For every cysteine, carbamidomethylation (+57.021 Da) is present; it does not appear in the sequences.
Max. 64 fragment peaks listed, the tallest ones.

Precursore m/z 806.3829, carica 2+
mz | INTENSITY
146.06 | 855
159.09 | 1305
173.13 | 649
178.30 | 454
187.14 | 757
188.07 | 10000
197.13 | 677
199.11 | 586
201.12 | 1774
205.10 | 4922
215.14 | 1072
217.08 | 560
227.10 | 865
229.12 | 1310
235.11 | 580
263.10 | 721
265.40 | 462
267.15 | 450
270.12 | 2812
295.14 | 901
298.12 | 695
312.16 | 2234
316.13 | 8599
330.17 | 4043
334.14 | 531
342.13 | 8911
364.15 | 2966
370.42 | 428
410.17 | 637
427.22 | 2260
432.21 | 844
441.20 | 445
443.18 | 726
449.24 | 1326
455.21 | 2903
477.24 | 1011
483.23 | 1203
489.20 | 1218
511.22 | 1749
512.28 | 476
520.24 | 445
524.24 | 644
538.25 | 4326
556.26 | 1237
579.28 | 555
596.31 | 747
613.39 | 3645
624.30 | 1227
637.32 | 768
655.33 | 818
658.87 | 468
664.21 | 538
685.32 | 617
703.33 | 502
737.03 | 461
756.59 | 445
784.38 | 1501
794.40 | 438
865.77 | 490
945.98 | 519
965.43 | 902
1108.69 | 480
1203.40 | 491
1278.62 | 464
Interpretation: ITDFFPEDITVEW (99%)
Modifications: none | Chemical formula: C77H106N14O24 | Monoisotopic mass: 1610.7504 Da | Share of listed intensity explained: 51% | Bond coverage: 7 of 12 | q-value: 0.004 | Measured neutral mass: 1610.751 Da | Order not fixed by the main ion series: I1-T2, P6-D8, I9-V11
What each peak is: 205.10 [y(1)] | 334.14 [y(2)] | 215.14 [b(2)] | 330.17 [b(3)] | 477.24 [b(4)] | 624.30 [b(5)] | 965.43 [b(8)] | 1278.62 [b(11)] | 316.13 [y(2)-H2O] | 197.13 [b(2)-H2O] | 312.16 [b(3)-H2O] | 187.14 [a(2)] | 449.24 [a(4)] | 596.31 [a(5)] | 342.13 [PED internal] | 364.15 [TDF internal] | 410.17 [DFF internal] | 455.21 [PEDI internal] | 489.20 [FPED internal] | 511.22 [TDFF internal] | 556.26 [PEDIT internal] | 655.33 [PEDITV internal] | 159.09 [immonium W]

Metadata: This one is from Caenorhabditis elegans. Experimental condition: strain: syp-4::ha(ie29); gfp::cosa-1(meIs8); genotype: HA-tagged SYP-4, GFP-tagged COSA-1; material: meiotic nuclei from germline; time: young adult (48 hours after L1); medium: peptone-enriched nematode growth medium with E. coli OP50; treatment: bait: anti-HA antibody (SYP-4::HA); extract: anti-HA immunoprecipitation, in-gel digestion. Proteolytic enzyme: chymotrypsin.